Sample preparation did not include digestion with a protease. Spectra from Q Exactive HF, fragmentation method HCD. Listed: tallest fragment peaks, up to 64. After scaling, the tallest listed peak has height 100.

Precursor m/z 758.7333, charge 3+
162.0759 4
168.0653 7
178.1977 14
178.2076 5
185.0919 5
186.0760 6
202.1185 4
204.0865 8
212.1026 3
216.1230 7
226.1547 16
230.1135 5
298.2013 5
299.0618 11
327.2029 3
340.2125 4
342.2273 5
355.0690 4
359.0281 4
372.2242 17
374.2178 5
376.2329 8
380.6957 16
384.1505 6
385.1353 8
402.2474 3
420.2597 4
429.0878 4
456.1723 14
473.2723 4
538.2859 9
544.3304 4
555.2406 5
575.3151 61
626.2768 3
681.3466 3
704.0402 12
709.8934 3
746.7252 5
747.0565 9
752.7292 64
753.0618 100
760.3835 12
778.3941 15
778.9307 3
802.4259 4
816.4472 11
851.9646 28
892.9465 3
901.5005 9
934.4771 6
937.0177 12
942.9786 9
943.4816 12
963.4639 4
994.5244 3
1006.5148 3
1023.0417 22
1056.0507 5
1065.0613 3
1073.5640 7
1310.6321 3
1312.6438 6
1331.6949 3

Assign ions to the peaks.
202.1185 is a2, 212.1026 is b2-H2O, 226.1547 is internal PK, 230.1135 is b2, 327.2029 is internal TPK, 372.2242 is y3, 384.1505 is b4-H2O, 385.1353 is b4-NH3, 456.1723 is b5-NH3, 473.2723 is y4, 555.2406 is b6-NH3, 626.2768 is b7-NH3, 709.8934 is y12++, 752.7292 is p-H2O+++, 753.0618 is p-NH3+++, 802.4259 is y7, 816.4472 is y14++, 851.9646 is y15++, 892.9465 is b17-NH3++, 901.5005 is y16++, 937.0177 is y17++, 942.9786 is b18-H2O++, 943.4816 is b18-NH3++, 994.5244 is y18++, 1023.0417 is y19++, 1056.0507 is b20-NH3++, 1065.0613 is y20-NH3++, 1073.5640 is y20++

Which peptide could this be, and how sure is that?
QTGDAVANVFNRAKETVTPKQ
Assignment confidence: confident

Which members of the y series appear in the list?
y3, y4, y7, y12, y14, y15, y16, y17, y18, y19 and y20.